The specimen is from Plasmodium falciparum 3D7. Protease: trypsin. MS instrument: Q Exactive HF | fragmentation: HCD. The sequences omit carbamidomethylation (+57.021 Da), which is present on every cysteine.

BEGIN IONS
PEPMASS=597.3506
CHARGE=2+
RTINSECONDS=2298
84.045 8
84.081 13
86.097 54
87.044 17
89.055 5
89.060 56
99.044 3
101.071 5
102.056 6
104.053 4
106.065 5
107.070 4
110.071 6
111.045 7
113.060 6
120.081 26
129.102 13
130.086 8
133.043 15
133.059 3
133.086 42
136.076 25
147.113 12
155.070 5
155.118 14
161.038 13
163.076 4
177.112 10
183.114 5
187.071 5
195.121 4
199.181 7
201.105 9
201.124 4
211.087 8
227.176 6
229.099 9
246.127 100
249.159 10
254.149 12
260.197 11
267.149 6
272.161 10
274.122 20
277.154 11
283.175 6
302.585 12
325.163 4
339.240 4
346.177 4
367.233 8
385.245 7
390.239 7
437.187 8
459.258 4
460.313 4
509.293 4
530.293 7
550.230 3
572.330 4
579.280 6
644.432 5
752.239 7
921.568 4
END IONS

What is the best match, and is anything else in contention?
#1 CIYILASIIK (99%)

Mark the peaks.
| m/z | ion |
|---|---|
| 84.08 | imm(K-NH3) |
| 86.10 | imm(L/I) |
| 129.10 | y1-H2O |
| 130.09 | y1-NH3 |
| 133.04 | a1 |
| 136.08 | imm(Y) |
| 147.11 | y1 |
| 246.13 | a2 |
| 254.15 | internal LAS-H2O |
| 260.20 | y2 |
| 272.16 | internal LAS |
| 274.12 | b2 |
| 385.25 | internal ILAS |
| 390.24 | internal IYI |
| 437.19 | b3 |
| 460.31 | y4 |
| 644.43 | y6 |

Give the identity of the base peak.
m/z 246.127 corresponds to a2, i.e. the first 2 residues (CI), charge 1+, minus CO.

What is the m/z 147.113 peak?
The m/z 147.113 peak is y1, meaning the last residue (K), charge 1+.

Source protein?
Coatomer subunit beta, putative (PF3D7_1429800, Q8ILG6), residues 877 to 886.